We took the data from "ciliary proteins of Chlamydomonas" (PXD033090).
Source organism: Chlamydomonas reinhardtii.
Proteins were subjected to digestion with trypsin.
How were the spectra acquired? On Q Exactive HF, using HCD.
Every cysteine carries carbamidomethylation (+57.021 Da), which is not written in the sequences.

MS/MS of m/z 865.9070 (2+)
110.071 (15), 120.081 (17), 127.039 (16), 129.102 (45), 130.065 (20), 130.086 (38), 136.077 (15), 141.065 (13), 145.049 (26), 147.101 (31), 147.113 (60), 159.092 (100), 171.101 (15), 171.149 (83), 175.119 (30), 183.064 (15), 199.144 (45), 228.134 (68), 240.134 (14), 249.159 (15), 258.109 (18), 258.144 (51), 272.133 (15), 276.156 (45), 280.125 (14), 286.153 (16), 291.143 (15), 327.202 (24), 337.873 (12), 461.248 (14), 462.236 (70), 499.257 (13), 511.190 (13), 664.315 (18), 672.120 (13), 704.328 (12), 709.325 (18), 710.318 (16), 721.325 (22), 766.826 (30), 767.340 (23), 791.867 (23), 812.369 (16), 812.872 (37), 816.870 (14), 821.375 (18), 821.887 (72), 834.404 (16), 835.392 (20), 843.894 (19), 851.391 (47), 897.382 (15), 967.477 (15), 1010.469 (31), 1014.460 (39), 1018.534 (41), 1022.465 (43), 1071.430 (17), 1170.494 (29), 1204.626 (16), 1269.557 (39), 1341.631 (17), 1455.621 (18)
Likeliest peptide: VVSGDNHGMICVWEK 99%
Formula: C74H115N21O23S2; Monoisotopic mass: 1729.7916 Da; Precursor error: +4.5 ppm; Bonds covered: 8 of 14; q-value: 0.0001; Protein: Ion transport domain-containing protein (CHLRE_10g434600v5, A0A2K3DA34); Position in protein: 834-848; Precursor neutral mass: 1729.799 Da
Explained peaks: 110.071 -> immonium H, 129.102 -> y1-H2O+, 130.086 -> y1-NH3+, 147.113 -> y1+, 159.092 -> immonium W, 171.149 -> a2+, 199.144 -> b2+, 258.144 -> y2-H2O+, 276.156 -> y2+, 286.153 -> int. VW, 462.236 -> y3+, 709.325 -> b7+, 721.325 -> y5+, 766.826 -> y13++, 834.404 -> y6+, 897.382 -> b9+, 1010.469 -> b10+, 1022.465 -> y8+, 1170.494 -> b11+, 1269.557 -> b12+, 1455.621 -> b13+